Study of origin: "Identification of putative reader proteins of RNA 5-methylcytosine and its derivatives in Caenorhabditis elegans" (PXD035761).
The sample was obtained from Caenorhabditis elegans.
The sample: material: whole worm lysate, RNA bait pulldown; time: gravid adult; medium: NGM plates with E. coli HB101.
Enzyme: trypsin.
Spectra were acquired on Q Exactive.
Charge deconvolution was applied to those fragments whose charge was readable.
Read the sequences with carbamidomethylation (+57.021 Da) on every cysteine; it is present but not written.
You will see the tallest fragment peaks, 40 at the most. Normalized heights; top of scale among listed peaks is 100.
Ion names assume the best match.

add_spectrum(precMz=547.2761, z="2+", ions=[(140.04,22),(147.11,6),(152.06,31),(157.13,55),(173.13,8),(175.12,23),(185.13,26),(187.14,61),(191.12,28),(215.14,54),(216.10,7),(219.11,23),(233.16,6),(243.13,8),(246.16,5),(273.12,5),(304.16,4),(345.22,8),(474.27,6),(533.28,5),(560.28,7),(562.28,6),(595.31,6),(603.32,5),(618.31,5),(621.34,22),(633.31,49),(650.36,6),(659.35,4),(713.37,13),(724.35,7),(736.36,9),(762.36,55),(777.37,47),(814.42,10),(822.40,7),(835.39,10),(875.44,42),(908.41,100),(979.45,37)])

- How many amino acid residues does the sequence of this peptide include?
  Number of residues: 9.

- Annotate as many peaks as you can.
  175.12 is y1 +R; 562.28 is y4 +MQQ; 633.31 is y5 +A; 762.36 is y6 +E; 875.44 is y7 +I; 219.11 is b2 +AF; 191.12 is a2

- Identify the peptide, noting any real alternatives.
  AFIEAMQQR - 99%

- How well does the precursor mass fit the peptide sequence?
  The calculated value is m/z 547.2766, and the resulting error is -0.9 ppm.